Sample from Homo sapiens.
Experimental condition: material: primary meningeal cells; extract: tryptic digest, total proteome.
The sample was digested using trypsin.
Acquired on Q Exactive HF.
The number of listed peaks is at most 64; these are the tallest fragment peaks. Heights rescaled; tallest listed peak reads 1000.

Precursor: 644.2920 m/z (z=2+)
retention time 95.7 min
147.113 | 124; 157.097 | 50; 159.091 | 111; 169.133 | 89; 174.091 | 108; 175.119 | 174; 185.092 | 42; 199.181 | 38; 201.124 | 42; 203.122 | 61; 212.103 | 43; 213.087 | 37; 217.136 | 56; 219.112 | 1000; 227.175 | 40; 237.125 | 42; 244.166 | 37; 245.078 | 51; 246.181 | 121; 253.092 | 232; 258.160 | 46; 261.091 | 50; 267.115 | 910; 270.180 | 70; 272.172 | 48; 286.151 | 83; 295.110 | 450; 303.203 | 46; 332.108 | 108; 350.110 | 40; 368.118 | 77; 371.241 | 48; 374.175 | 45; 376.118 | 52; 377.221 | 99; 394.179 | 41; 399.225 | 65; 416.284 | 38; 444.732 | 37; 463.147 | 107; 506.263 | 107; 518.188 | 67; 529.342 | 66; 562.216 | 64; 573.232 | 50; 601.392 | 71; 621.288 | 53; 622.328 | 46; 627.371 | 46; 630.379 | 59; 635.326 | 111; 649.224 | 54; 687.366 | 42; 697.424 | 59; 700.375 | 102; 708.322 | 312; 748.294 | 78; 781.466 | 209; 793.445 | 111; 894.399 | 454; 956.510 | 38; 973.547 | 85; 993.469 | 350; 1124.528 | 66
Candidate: YMVWSDEMVK - high
Molecular formula: C58H86N12O17S2
Calculated monoisotopic mass: 1286.5675 Da
Mass error: +1.5 ppm
Explained intensity: 47%
Bond coverage: 8 of 9
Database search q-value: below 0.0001
Protein match: GDP-fucose protein O-fucosyltransferase 1 (POFUT1, Q9H488)
Location: 211-220
Annotation: 147.11 -> y(1), 246.18 -> y(2), 377.22 -> y(3), 506.26 -> y(4), 621.29 -> y(5), 708.32 -> y(6), 894.40 -> y(7), 993.47 -> y(8), 295.11 -> b(2), 394.18 -> b(3), 267.12 -> a(2), 245.08 -> internal DE, 261.09 -> internal EM, 332.11 -> internal SDE, 376.12 -> internal DEM, 463.15 -> internal SDEM, 518.19 -> internal WSDE, 159.09 -> W immonium